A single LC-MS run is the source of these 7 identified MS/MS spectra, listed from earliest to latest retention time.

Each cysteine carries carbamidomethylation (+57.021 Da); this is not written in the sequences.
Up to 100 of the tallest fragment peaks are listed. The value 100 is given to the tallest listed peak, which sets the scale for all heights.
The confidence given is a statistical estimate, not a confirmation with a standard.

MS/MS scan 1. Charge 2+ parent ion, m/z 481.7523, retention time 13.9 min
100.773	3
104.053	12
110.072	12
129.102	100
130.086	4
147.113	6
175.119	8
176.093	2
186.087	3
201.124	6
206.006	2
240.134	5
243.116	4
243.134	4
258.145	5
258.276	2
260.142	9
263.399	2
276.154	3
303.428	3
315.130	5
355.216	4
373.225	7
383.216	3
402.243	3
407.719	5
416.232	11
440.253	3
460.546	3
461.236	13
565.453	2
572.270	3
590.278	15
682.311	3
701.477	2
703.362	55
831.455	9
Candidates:
1. MKLEGQEK (0.99)
Precursor neutral mass: 961.490 Da
Peak identities: 147.113 is y1; 276.154 is y2; 461.236 is y4; 590.278 is y5; 703.362 is y6; 831.455 is y7; 416.232 is y7 2+; 260.142 is b2; 373.225 is b3; 129.102 is y1-H2O; 130.086 is y1-NH3; 258.145 is y2-H2O; 572.270 is y5-H2O; 407.719 is y7-NH3 2+; 243.116 is b2-NH3; 355.216 is b3-H2O; 186.087 is internal-GQ; 243.134 is internal-LE; 315.130 is internal-EGQ; 104.053 is immonium M

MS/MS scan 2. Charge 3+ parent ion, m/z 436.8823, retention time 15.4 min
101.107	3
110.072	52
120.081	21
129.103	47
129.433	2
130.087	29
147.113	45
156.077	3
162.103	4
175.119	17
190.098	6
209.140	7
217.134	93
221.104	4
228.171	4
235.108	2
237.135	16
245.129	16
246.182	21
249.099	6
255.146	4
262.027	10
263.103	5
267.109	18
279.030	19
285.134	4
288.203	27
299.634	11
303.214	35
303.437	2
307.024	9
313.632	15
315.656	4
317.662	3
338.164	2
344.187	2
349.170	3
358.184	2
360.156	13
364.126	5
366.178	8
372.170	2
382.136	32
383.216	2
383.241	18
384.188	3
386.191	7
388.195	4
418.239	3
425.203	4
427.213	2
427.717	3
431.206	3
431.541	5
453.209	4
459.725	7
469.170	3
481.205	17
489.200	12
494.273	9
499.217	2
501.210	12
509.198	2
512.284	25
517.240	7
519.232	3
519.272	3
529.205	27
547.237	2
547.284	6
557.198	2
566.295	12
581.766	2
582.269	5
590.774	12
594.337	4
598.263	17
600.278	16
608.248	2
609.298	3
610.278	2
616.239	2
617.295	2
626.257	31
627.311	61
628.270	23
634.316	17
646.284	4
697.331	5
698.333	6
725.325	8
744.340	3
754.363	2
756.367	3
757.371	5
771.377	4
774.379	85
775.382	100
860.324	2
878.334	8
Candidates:
1. KFDFHSEDKR (0.99)
Precursor neutral mass: 1307.625 Da
Peak identities: 175.119 is y1; 303.214 is y2; 418.239 is y3; 547.284 is y4; 634.316 is y5; 317.662 is y5 2+; 771.377 is y6; 386.191 is y6 2+; 459.725 is y7 2+; 517.240 is y8 2+; 590.774 is y9 2+; 338.164 is b5 2+; 617.295 is y5-NH3; 581.766 is y9-H2O 2+; 744.340 is b6-H2O; 101.107 is a1; 431.206 is parent-NH3 3+; 110.072 is immonium H; 120.081 is immonium F; 431.541 is parent-NH3 3+ iso1

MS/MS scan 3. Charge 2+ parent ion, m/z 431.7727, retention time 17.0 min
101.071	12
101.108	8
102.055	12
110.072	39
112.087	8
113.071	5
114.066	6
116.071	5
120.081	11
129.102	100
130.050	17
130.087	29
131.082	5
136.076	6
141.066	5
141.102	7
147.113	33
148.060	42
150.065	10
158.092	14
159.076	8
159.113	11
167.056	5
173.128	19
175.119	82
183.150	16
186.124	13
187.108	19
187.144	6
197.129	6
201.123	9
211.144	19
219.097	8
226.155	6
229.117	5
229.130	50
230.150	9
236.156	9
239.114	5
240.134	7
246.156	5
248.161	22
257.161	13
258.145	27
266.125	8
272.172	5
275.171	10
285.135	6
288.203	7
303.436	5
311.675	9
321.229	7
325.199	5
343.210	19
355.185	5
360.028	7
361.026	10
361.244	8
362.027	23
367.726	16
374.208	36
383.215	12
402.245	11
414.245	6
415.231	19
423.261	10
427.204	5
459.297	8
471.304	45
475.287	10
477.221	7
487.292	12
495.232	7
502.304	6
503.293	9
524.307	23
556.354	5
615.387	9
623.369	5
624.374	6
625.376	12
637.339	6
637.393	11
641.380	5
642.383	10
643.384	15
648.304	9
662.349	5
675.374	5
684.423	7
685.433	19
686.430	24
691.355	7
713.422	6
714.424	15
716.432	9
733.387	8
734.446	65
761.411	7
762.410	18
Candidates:
1. KPIYITK (0.99)
Precursor neutral mass: 861.531 Da
Peak identities: 147.113 is y1; 248.161 is y2; 361.244 is y3; 524.307 is y4; 637.393 is y5; 734.446 is y6; 367.726 is y6 2+; 226.155 is b2; 502.304 is b4; 615.387 is b5; 716.432 is b6; 129.102 is y1-H2O; 130.087 is y1-NH3; 230.150 is y2-H2O; 321.229 is b3-H2O; 101.108 is a1; 423.261 is parent-NH3 2+; 136.076 is immonium Y

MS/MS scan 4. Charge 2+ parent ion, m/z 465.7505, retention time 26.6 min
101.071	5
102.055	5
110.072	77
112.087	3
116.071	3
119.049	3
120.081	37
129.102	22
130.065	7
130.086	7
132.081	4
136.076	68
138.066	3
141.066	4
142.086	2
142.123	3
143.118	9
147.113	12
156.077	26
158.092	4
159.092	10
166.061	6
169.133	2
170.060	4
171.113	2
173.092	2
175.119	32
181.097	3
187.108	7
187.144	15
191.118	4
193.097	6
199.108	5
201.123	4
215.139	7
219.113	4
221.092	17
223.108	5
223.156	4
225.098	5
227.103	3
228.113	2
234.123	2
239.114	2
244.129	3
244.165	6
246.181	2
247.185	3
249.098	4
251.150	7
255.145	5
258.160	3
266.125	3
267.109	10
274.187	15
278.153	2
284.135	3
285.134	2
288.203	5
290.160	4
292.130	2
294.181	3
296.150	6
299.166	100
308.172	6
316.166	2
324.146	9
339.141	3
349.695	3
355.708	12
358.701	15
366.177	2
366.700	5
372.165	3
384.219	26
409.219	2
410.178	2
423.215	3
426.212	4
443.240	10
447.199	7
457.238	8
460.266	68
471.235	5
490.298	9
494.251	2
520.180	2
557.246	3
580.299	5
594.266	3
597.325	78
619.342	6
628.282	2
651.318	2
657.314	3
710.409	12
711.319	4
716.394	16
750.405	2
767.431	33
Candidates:
1. YGIHWVR (0.99)
Precursor neutral mass: 929.486 Da
Peak identities: 175.119 is y1; 274.187 is y2; 460.266 is y3; 597.325 is y4; 299.166 is y4 2+; 710.409 is y5; 355.708 is y5 2+; 767.431 is y6; 384.219 is y6 2+; 221.092 is b2; 471.235 is b4; 657.314 is b5; 158.092 is y1-NH3; 443.240 is y3-NH3; 580.299 is y4-NH3; 750.405 is y6-NH3; 316.166 is b3-H2O; 193.097 is a2; 457.238 is parent-NH3 2+; 143.118 is internal-GI-CO; 171.113 is internal-GI; 223.156 is internal-IH-CO; 251.150 is internal-IH; 296.150 is internal-HW-CO; 308.172 is internal-GIH; 324.146 is internal-HW; 423.215 is internal-HWV; 494.251 is internal-GIHW; 110.072 is immonium H; 112.087 is immonium R-NH3; 136.076 is immonium Y; 159.092 is immonium W

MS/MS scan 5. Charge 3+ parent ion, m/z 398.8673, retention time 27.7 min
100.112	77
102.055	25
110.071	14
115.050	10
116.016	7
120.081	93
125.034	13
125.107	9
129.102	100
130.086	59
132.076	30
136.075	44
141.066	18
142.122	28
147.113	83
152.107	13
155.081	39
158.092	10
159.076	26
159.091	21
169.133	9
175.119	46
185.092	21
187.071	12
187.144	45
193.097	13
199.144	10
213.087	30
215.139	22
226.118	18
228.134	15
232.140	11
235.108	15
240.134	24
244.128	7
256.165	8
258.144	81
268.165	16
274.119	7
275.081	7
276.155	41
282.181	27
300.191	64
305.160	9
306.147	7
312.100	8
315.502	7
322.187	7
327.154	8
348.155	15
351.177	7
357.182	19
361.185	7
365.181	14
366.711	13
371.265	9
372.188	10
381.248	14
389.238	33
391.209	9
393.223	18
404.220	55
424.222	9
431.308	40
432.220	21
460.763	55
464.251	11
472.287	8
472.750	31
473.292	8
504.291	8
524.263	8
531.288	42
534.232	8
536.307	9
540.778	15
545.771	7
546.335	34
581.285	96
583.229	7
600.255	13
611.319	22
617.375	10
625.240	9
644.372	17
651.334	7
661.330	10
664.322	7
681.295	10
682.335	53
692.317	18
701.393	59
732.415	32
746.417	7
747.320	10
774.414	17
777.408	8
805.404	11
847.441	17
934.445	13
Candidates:
1. NCLRDFIEK (0.99)
Precursor neutral mass: 1193.580 Da
Peak identities: 147.113 is y1; 276.155 is y2; 389.238 is y3; 536.307 is y4; 651.334 is y5; 404.220 is y6 2+; 460.763 is y7 2+; 540.778 is y8 2+; 275.081 is b2; 129.102 is y1-H2O; 130.086 is y1-NH3; 258.144 is y2-H2O; 102.055 is immonium E; 120.081 is immonium F

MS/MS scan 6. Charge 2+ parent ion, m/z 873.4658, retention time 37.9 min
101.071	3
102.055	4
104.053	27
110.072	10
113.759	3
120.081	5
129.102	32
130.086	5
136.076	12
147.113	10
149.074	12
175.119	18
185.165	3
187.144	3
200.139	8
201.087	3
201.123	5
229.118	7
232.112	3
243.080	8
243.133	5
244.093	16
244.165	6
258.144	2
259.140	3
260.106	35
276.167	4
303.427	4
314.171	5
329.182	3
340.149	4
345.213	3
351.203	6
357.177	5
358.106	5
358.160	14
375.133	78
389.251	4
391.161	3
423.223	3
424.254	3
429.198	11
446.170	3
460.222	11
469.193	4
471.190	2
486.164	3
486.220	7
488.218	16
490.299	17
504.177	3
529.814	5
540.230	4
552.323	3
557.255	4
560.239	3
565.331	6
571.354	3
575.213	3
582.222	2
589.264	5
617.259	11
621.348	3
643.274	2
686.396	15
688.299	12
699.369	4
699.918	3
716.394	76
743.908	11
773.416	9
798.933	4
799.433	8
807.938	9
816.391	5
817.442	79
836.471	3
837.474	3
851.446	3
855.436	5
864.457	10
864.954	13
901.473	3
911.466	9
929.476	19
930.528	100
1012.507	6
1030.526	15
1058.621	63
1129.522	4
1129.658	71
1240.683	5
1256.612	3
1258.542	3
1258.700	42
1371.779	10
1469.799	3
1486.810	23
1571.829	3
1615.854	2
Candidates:
1. MQDLEAKLTPETLTR (0.90)
Precursor neutral mass: 1744.917 Da
Peak identities: 175.119 is y1; 276.167 is y2; 389.251 is y3; 490.299 is y4; 716.394 is y6; 817.442 is y7; 930.528 is y8; 1058.621 is y9; 529.814 is y9 2+; 1129.658 is y10; 565.331 is y10 2+; 1258.700 is y11; 1371.779 is y12; 686.396 is y12 2+; 1486.810 is y13; 743.908 is y13 2+; 807.938 is y14 2+; 260.106 is b2; 375.133 is b3; 488.218 is b4; 617.259 is b5; 688.299 is b6; 816.391 is b7; 929.476 is b8; 1030.526 is b9; 1256.612 is b11; 259.140 is y2-NH3; 699.369 is y6-NH3; 799.433 is y7-H2O; 1240.683 is y11-H2O; 798.933 is y14-H2O 2+; 243.080 is b2-NH3; 358.106 is b3-NH3; 471.190 is b4-NH3; 911.466 is b8-H2O; 1012.507 is b9-H2O; 232.112 is a2; 460.222 is a4; 589.264 is a5; 864.457 is parent-H2O 2+; 864.954 is parent-NH3 2+; 200.139 is internal-AK; 201.087 is internal-EA; 201.123 is internal-DL-CO; 229.118 is internal-DL; 243.133 is internal-LE; 244.093 is internal-QD; 314.171 is internal-LEA; 329.182 is internal-EAK; 340.149 is internal-DLE-H2O; 357.177 is internal-QDL; 358.160 is internal-DLE; 429.198 is internal-DLEA; 486.220 is internal-QDLE; 101.071 is immonium Q; 102.055 is immonium E; 104.053 is immonium M

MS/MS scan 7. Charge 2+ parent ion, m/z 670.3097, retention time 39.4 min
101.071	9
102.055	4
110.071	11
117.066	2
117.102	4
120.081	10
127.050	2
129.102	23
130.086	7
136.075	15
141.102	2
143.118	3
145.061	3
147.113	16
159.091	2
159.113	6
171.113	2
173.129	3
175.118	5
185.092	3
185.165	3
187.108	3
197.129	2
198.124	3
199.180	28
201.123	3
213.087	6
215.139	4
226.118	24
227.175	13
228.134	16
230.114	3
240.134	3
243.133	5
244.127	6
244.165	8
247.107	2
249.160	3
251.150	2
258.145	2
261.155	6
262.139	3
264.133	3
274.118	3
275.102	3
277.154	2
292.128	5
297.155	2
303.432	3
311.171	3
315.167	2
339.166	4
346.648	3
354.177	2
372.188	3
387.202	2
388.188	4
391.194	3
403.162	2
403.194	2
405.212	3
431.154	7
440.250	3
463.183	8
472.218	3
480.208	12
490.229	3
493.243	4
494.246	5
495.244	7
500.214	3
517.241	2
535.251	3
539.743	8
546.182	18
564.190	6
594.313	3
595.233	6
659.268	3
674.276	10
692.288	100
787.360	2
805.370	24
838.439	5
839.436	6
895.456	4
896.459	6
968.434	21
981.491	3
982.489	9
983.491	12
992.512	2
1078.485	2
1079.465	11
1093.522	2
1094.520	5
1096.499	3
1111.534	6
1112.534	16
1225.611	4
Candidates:
1. KDGAYMPSIDDK (0.90)
Precursor neutral mass: 1338.605 Da
Peak identities: 147.113 is y1; 262.139 is y2; 805.370 is y7; 403.194 is y7 2+; 968.434 is y8; 1096.499 is y10; 244.127 is b2; 372.188 is b4; 535.251 is b5; 1078.485 is b10; 539.743 is b10 2+; 129.102 is y1-H2O; 130.086 is y1-NH3; 787.360 is y7-H2O; 1079.465 is y10-NH3; 226.118 is b2-H2O; 354.177 is b4-H2O; 517.241 is b5-H2O; 292.128 is internal-GAY; 136.075 is immonium Y

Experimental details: Digestion of the proteins employed trypsin. Data were collected on Q Exactive HF-X.